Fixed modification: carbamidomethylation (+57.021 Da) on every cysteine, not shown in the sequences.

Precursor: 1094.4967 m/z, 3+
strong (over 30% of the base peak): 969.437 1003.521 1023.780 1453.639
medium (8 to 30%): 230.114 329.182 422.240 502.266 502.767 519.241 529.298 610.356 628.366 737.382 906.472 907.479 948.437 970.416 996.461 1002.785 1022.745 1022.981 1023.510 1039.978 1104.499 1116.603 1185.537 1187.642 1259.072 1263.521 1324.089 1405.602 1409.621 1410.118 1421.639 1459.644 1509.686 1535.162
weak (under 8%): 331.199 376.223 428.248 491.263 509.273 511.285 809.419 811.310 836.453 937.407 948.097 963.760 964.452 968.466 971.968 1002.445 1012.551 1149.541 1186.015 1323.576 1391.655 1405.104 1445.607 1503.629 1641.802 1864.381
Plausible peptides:
1) IVYPYEM[Oxidation]YQSGANLVQCNTRPFDNEEK 90%
Mods: oxidation on M7
Share of listed intensity explained: 28%
Bonds covered: 10 of 26
Order taken from the database: I1-V2, Y8-Q9, G11-Q16, C17-D23, N24-K27
Fragment matches:
376.223 → b3
519.241 → y4
996.461 → y17++
1023.780 → y25+++
1039.978 → y18++
1185.537 → y20++
1259.072 → y21++
1323.576 → y22++
1324.089 → y22++ isotope
1405.104 → y23++
1405.602 → y23++ isotope
1409.621 → y11
1421.639 → y24-CH4SO++
1453.639 → y24++
1535.162 → y25++

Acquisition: The sample under study is from Homo sapiens. The digestion used trypsin. Fragmentation = HCD.